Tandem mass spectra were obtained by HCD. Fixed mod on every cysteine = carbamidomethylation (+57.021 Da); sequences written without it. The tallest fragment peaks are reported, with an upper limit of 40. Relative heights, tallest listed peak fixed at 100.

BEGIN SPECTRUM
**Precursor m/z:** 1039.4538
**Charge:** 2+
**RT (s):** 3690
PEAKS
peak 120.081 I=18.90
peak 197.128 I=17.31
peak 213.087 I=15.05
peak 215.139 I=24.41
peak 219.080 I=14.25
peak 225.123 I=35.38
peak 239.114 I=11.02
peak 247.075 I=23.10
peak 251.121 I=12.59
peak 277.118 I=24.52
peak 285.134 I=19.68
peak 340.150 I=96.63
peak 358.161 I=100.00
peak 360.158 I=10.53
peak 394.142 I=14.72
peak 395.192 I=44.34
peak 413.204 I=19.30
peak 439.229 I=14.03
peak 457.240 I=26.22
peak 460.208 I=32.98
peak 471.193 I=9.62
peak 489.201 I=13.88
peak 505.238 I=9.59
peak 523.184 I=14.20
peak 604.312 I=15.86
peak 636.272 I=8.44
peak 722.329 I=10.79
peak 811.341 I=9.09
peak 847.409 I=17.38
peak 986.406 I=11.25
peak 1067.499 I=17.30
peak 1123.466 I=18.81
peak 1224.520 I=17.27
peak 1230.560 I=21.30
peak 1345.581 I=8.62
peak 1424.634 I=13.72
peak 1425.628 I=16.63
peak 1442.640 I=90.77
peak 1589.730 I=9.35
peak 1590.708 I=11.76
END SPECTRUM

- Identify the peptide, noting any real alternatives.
  ELDMFPDYGYGWFHTSL - 0.99

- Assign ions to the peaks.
  120.081 (imm(F)), 213.087 (int PD), 215.139 (a2), 219.080 (int DM-CO), 225.123 (b2-H2O), 239.114 (int HT), 247.075 (int DM), 285.134 (int FH), 340.150 (b3-H2O), 358.161 (b3), 360.158 (int LDM), 394.142 (int DMF), 439.229 (y4-H2O), 457.240 (y4), 471.193 (b4-H2O), 489.201 (b4), 604.312 (y5), 636.272 (b5), 847.409 (y7), 1067.499 (y9), 1230.560 (y10), 1345.581 (y11), 1424.634 (y12-H2O), 1425.628 (y12-H2O 13C), 1442.640 (y12), 1589.730 (y13)